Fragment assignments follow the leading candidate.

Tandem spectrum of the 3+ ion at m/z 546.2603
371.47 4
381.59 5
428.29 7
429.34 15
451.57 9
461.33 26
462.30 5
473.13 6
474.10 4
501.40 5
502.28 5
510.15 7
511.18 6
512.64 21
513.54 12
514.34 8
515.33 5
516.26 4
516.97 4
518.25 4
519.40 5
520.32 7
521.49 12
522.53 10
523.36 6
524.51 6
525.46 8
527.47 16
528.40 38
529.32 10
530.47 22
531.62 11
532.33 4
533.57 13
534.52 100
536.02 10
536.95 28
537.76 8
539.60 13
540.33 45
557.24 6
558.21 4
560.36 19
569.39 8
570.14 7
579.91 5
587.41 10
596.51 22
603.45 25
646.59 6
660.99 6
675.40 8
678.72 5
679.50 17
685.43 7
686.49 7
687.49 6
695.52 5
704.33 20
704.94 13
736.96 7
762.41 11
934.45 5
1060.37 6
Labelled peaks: prec-18^3+ = 540.33, y4 = 461.33, b10-18^2+ = 530.47, y11^2+ = 596.51, y13^2+ = 704.33, y5 = 560.36, b8-18^2+ or b4-17 = 429.34, b10^2+ = 539.60, y7 = 762.41, y11-18^2+ = 587.41, y6 = 675.40, b4-18 = 428.29, b5-18 = 557.24, y12^2+ = 660.99, y9 = 934.45, y4 isotope = 462.30
Match: QTSEEKGDSDVSQVK [0.99]
Mods: none
Chemical formula: C65H109N19O30
Mass error: +0.2 ppm
Explained intensity: 31%
Backbone bonds with an ion: 8 of 14
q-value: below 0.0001
Measured neutral mass: 1635.759 Da
Stretches of unproven order: Q1-T2, E5-K6, G7-D8, S12-K15

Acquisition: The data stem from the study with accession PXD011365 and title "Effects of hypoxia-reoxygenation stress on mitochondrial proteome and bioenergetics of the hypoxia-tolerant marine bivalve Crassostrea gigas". Taxonomy: Magallana gigas. Recorded for this sample: material: gill mitochondria; extract: phosphoprotein-enriched mitochondrial proteins. Proteins were proteolysed with trypsin. Fragment tolerance: 0.5 m/z.